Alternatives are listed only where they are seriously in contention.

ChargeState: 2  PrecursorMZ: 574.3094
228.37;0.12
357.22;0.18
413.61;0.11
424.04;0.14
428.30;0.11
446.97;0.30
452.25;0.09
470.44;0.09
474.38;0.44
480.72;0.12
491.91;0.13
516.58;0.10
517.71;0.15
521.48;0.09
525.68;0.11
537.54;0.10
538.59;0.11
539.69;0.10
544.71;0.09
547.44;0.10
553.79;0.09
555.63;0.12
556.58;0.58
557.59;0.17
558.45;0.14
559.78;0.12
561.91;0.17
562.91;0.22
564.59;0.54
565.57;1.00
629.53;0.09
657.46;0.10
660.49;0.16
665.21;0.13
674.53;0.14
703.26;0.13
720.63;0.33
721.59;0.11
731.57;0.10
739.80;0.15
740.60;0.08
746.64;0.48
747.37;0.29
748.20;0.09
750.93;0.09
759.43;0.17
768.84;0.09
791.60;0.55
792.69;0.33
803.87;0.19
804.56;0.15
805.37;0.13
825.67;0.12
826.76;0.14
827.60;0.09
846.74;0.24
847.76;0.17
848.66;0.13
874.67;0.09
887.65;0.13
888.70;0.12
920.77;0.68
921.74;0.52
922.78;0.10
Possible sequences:
1. NLEAFVEAVR - 0.99
Modified residues: none; Molecular formula: C51H82N14O16; Calculated monoisotopic mass: 1146.6033 Da; Explained intensity: 33%; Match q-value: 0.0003; Neutral mass: 1146.604 Da
Interpreted peaks:
* 565.57 = p-H2O^2
* 920.77 = y8
* 791.60 = y7
* 474.38 = y4
* 792.69 = y7+i
* 720.63 = y6
* 357.22 = b3
* 674.53 = b6
* 228.37 = b2
* 428.30 = b4
* 721.59 = y6+i
* 657.46 = b6-NH3
* 874.67 = b8

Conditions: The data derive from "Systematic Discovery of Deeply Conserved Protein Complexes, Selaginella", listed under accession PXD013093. organism=Selaginella moellendorffii. Digestion enzyme: trypsin. Acquisition was done on Orbitrap Fusion Lumos. Low-resolution MS/MS; allow 0.5 m/z on fragment masses.